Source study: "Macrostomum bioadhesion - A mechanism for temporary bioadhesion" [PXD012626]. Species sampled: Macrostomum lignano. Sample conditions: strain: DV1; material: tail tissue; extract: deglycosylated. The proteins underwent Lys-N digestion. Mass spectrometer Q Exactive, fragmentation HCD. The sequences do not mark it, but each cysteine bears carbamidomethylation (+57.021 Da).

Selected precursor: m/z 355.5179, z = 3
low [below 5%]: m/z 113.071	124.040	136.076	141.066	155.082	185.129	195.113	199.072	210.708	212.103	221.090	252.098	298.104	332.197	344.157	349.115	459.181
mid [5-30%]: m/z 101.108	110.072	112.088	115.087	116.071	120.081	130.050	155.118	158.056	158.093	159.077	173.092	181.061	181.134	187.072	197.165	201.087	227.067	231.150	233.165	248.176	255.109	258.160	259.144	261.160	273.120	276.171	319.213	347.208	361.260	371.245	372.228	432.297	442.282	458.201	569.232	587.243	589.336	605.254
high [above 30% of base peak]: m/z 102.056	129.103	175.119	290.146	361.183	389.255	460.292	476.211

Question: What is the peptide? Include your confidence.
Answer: KFIAEDADR, probability 0.99

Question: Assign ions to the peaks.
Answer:
- 175.119: y1
- 361.183: y3
- 476.211: y4
- 102.056: imm E
- 290.146: y2
- 460.292: b4
- 389.255: b3
- 371.245: b3-H2O
- 587.243: y5-H2O
- 273.120: y2-NH3
- 158.093: y1-NH3
- 159.077: int DA-CO
- 458.201: y4-H2O
- 258.160: b2-H2O
- 120.081: imm F
- 605.254: y5
- 276.171: b2
- 432.297: a4
- 187.072: int DA
- 201.087: int AE
- 112.088: imm R-NH3
- 233.165: int FI-CO
- 442.282: b4-H2O
- 361.260: a3
- 259.144: b2-NH3
- 173.092: int AE-CO
- 261.160: int FI
- 101.108: a1
- 248.176: a2
- 372.228: b3-NH3
- 589.336: b5
- 344.157: y3-NH3
- 459.181: y4-NH3
- 332.197: int FIA
- 185.129: int IA

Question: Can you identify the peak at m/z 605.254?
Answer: m/z 605.254, ion y5, the last 5 residues (EDADR), charge 1+.

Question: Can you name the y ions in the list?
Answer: y1, y2, y3, y4 and y5.